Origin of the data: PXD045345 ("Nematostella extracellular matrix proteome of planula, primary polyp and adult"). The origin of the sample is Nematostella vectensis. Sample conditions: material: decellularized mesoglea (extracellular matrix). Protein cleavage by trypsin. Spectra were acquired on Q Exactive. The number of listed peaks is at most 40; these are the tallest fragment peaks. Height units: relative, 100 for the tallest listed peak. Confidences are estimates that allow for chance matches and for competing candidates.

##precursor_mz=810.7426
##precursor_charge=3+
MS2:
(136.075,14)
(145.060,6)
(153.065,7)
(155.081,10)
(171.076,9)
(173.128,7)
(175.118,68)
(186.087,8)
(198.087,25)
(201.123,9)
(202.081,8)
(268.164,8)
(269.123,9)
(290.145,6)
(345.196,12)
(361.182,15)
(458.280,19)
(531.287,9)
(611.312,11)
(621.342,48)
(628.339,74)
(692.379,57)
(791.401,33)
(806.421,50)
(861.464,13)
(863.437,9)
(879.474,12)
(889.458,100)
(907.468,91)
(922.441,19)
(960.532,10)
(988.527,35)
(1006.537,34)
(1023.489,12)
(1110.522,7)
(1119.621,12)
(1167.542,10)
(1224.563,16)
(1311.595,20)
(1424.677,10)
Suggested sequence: [+229.1629]-DLYANTVLSGGSTMYPGIADR, probability 90%; alternatively [+229.1629]-DLYANTVLSGGSTM[+15.9949]FPGIADR, probability 10%
Modifications: a TMT 6/10/11-plex tag on the N-terminus
Error: -1.6 ppm
Share of listed intensity explained: 91%
Bonds covered: 19 of 20
Observed mass: 2429.206 Da
Order taken from the database: G17-I18
Annotation, assuming the first: 889.458 is b6-H2O, 907.468 is b6, 628.339 is y6, 175.118 is y1, 692.379 is b4, 806.421 is b5, 621.342 is b3, 988.527 is b7-H2O, 1006.537 is b7, 791.401 is y7, 1311.595 is y13, 922.441 is y8, 458.280 is b2, 1224.563 is y12, 361.182 is y3, 136.075 is immonium Y, 879.474 is a6, 1119.621 is b8, 1023.489 is y9, 345.196 is b1, 611.312 is y6-NH3, 1424.677 is y14, 1167.542 is y11, 155.081 is PG internal, 201.123 is TV internal, 531.287 is y5, 268.164 is PGI internal, 186.087 is AN internal, 202.081 is SGG internal, 1110.522 is y10, 173.128 is TV-CO internal, 145.060 is SG internal, 290.145 is y2